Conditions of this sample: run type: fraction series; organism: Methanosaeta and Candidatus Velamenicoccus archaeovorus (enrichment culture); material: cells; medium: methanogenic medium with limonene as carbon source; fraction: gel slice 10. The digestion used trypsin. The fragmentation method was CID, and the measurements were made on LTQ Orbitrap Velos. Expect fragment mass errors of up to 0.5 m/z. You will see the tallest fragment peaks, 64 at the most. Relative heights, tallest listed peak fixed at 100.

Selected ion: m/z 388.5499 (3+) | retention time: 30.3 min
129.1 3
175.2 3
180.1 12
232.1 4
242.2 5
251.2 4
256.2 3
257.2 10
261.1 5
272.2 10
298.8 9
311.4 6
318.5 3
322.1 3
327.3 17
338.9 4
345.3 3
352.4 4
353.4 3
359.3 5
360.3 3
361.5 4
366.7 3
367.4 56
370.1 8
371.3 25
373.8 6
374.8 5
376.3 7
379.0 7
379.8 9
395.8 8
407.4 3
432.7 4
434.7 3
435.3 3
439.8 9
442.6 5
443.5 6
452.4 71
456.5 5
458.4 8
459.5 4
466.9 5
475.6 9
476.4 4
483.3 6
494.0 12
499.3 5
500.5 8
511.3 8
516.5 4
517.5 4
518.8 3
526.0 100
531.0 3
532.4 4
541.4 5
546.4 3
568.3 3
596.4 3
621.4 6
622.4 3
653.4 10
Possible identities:
- IM(+15.99)IHGPNLPR, very strong
Modifications: oxidation on M2
Mass error: -0.2 ppm
Explained intensity: 53%
Cleavages seen: 8 of 9
Precursor neutral mass: 1162.628 Da
Residues the ladder does not order: N7-L8
Annotation:
175.2 y1
261.1 b2
272.2 y2
298.8 y5^2
327.3 y6^2
367.4 y3-18
395.8 y7^2
452.4 y8^2
499.3 y4
511.3 b4
526.0 y9^2
568.3 b5
596.4 y5
653.4 y6